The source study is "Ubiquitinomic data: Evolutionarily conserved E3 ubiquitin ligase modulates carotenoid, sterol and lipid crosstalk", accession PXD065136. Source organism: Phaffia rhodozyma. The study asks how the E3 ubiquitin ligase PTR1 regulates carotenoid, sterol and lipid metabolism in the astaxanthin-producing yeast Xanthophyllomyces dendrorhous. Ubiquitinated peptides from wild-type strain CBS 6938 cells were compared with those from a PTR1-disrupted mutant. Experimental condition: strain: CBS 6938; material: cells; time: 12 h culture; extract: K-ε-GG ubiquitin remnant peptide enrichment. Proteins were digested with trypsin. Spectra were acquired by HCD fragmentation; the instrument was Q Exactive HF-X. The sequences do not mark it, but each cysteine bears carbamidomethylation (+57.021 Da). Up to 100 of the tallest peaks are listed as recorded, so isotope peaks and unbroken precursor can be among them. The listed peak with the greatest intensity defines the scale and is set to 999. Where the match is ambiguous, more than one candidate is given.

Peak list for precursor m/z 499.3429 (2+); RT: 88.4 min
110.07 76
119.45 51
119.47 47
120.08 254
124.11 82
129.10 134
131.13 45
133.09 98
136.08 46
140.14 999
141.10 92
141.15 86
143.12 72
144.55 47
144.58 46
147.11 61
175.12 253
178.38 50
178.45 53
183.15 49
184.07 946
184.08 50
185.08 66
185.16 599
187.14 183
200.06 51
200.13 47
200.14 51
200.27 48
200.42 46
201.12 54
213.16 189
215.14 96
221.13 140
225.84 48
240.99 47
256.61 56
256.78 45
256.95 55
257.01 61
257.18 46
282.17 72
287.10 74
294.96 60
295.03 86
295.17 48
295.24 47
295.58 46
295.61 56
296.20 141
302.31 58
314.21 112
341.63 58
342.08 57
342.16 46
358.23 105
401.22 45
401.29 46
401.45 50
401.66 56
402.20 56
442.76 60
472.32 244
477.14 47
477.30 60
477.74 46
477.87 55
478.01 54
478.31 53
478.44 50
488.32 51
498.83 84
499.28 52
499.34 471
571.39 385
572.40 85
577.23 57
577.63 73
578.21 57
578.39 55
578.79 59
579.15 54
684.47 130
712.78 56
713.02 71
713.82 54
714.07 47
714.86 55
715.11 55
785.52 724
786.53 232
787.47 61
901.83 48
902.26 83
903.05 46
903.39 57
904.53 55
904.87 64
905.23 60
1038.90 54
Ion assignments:
175.12  y1 +R
401.29  y3 +LL
472.32  y4 +A
571.39  y5 +V
684.47  y6 +L
785.52  y7 +T
213.16  b2 +LV
314.21  b3 +T
296.20  b3-18
185.16  a2
499.34  precursor^2+
572.40  y5 isotope
786.53  y7 isotope
Match: LVTLVALLR (0.99)
Formula: C47H88N12O11 | Monoisotopic mass: 996.6696 Da | Precursor error: +1.7 ppm | Share of listed intensity explained: 33% | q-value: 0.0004